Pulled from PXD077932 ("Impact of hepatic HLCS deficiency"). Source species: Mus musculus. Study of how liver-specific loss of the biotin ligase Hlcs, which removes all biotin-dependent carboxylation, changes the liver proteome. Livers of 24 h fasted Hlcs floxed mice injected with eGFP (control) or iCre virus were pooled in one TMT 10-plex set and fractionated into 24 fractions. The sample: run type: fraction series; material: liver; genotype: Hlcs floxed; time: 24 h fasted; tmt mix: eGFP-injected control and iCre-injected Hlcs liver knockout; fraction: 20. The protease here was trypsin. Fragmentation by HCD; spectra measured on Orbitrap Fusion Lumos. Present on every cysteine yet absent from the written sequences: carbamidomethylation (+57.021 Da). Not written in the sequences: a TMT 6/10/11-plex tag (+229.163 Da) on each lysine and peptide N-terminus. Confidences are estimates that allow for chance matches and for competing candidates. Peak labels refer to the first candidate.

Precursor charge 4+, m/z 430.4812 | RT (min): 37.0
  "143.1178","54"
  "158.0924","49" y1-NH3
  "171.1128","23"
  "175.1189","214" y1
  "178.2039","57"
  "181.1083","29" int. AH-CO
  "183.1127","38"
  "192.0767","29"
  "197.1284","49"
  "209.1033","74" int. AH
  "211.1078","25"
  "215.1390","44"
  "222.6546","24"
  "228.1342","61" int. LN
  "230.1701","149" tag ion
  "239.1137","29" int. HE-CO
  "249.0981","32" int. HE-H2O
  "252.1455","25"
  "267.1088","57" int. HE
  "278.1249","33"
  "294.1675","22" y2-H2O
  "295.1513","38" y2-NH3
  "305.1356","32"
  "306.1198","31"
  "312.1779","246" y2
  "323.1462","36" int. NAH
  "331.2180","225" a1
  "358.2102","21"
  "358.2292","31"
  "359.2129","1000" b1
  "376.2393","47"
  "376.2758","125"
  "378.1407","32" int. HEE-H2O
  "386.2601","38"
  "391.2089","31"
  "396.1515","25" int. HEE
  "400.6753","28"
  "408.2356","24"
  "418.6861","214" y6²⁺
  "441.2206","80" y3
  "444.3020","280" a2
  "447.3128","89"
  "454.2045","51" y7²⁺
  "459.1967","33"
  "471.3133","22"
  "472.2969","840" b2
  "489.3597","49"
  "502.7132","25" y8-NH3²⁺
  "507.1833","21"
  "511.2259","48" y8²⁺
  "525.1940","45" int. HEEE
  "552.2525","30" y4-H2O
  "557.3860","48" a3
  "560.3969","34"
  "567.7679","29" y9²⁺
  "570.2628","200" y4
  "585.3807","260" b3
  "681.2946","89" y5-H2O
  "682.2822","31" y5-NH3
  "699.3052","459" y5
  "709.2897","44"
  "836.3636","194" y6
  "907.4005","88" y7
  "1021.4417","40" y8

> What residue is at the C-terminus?
The residue is arginine (R).

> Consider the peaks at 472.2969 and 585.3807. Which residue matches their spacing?
A residue mass of 113.0841, that of leucine or isoleucine (L/I), matches the observed gap of 113.0838.

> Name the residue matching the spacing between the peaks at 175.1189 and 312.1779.
The observed gap, 137.0590, agrees with the residue mass of histidine (H), 137.0589.

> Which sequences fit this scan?
EIILNAHEEEHR, firm

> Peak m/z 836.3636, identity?
The peak at m/z 836.3636 is the ion y6, which here means the last 6 residues (HEEEHR), charge 1+.

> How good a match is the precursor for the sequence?
That is an error of +0.4 ppm, since the calculated m/z is 430.4810.

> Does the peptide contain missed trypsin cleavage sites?
No site was missed.